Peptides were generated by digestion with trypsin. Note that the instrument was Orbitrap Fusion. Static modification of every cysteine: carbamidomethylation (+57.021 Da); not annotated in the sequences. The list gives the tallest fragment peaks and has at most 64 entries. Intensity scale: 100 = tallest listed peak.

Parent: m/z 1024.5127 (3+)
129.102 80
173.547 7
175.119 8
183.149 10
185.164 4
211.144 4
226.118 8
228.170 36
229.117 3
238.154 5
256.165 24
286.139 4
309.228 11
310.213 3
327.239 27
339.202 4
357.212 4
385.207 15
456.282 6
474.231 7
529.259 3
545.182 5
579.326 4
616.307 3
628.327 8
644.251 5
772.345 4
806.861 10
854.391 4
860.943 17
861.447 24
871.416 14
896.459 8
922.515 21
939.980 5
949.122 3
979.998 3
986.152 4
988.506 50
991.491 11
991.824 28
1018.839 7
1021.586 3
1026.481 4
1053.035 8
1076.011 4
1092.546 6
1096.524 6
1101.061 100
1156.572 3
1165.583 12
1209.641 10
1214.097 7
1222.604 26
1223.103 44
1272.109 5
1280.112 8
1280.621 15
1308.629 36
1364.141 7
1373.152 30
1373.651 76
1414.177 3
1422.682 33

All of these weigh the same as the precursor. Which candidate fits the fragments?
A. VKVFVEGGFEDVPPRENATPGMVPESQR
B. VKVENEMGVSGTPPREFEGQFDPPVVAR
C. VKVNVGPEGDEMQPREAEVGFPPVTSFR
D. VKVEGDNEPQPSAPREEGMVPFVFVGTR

Best fit: D
Matching the b and y ions to the spectrum gives 6 for A, 9 for B, 6 for C and 23 for D.

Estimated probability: 0.99
Fragment matches: 175.119: y(1)+; 211.144: b(2)-NH3+; 226.118: internal PQ; 228.170: b(2)+; 229.117: internal VE; 286.139: internal VEG; 309.228: b(3)-H2O+; 310.213: b(3)-NH3+; 327.239: b(3)+; 339.202: internal KVE-H2O; 357.212: internal KVE; 456.282: b(4)+; 579.326: y(5)+; 628.327: b(6)+; 854.391: b(8)-NH3+; 860.943: y(15)++; 861.447: y(15)++ iso1; 871.416: b(8)+; 896.459: y(16)++; 922.515: y(8)+; 939.980: y(17)++; 979.998: y(18)-NH3++; 988.506: y(18)++; 991.491: y(27)+++; 991.824: y(27)+++ iso1; 1018.839: precursor-NH3+++; 1021.586: y(9)+; 1092.546: y(20)-NH3++; 1096.524: b(10)+; 1101.061: y(20)++; 1156.572: y(21)-H2O++; 1165.583: y(21)++; 1209.641: y(11)+; 1214.097: y(22)-NH3++; 1222.604: y(22)++; 1223.103: y(22)++ iso1; 1280.112: y(23)++; 1280.621: b(12)+; 1308.629: y(24)++; 1364.141: y(25)-H2O++; 1373.152: y(25)++; 1373.651: y(25)++ iso1; 1414.177: y(26)-NH3++; 1422.682: y(26)++